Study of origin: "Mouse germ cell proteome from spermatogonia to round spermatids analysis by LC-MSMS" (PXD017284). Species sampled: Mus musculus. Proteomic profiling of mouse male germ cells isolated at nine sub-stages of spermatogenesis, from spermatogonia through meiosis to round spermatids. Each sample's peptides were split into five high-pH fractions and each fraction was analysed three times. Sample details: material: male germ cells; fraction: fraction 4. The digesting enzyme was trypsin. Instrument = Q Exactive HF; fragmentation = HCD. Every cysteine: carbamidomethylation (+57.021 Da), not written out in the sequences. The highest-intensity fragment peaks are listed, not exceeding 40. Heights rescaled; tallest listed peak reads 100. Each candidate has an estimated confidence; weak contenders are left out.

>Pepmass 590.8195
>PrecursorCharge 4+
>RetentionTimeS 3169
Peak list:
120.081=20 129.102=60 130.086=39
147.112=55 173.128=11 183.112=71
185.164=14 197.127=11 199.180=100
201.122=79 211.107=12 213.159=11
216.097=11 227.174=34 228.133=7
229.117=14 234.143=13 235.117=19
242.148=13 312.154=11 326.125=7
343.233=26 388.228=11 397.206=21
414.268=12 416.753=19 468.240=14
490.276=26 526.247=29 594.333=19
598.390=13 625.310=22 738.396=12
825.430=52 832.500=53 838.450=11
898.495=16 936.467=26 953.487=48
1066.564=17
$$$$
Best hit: EVINRPFTNESLQPHALAPVK
Posterior probability: 90%
Competing matches: none in contention
PTMs: none
Precursor mass error: -6.7 ppm
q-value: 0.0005
Protein's organism: Mus musculus
Measured neutral mass: 2359.249 Da
Residues whose order the peaks leave open: E1-V2, I3-Q13, P14-H15, A16-L17, P19-V20
Ion assignments: y1 = 147.112; y3 = 343.233; y4 = 414.268; y6 = 598.390; y8 = 832.500; y8 2+ = 416.753; b2 = 229.117; y1-H2O = 129.102; y1-NH3 = 130.086; b2-H2O = 211.107; b5-H2O = 594.333; b7-H2O = 838.450; a2 = 201.122; int PHALA = 490.276; Imm-F = 120.081